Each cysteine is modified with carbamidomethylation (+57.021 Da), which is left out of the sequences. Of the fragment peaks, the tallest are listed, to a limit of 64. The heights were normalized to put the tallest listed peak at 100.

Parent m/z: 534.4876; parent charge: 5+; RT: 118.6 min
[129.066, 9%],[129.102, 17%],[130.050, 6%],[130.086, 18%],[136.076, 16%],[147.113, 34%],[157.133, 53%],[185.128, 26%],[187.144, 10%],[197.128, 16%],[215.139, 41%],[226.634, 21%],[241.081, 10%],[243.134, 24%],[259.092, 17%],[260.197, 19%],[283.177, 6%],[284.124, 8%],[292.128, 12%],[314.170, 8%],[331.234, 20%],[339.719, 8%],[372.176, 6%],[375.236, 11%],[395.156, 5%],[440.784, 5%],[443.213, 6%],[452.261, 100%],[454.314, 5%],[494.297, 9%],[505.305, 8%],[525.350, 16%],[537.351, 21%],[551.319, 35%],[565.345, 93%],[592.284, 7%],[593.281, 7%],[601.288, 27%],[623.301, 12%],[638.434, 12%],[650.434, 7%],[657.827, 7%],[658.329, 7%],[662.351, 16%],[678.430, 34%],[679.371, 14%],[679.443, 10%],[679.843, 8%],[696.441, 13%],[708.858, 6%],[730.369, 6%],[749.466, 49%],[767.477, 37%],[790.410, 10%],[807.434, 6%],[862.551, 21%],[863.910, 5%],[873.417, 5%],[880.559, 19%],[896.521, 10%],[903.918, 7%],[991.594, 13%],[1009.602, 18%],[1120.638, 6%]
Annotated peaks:
  147.11 y1 +K
  260.20 y2 +L
  331.23 y3 +A
  494.30 y4 +Y
  551.32 y5 +G
  679.37 y6 +Q
  807.43 y7 +Q
  623.30 y11 2+
  679.84 y12 2+ +L
  730.37 y13 2+ +T
  243.13 b2 +EI
  314.17 b3 +A
  696.44 b6 +RLL
  767.48 b7 +A
  880.56 b8 +L
  440.78 b8 2+
  1009.60 b9 +E
  505.31 b9 2+
  129.10 y1-H2O
  130.09 y1-NH3
  662.35 y6-NH3
  790.41 y7-NH3
  452.26 b4-H2O
  226.63 b4-H2O 2+
  565.35 b5-H2O
  283.18 b5-H2O 2+
  678.43 b6-H2O
  339.72 b6-H2O 2+
  749.47 b7-H2O
  375.24 b7-H2O 2+
  862.55 b8-H2O
  991.59 b9-H2O
  1120.64 b10-H2O
  215.14 a2
  157.13 internal IA-CO
  185.13 internal IA
  241.08 internal EE-H2O
  259.09 internal EE
  292.13 internal GYA
  372.18 internal LEE
  443.21 internal ALEE
  454.31 internal IARL
  136.08 imm. Y
Sequences that fit:
* EIARLLALEEATLSTDLQQGYALK with a sodium ion in place of a proton (+21.982 Da); the site is not settled: very likely, 90%
Measured neutral mass: 2667.402 Da

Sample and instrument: Enzyme used for proteolysis: trypsin. MS2 spectra: HCD, acquired on Orbitrap Exploris 480.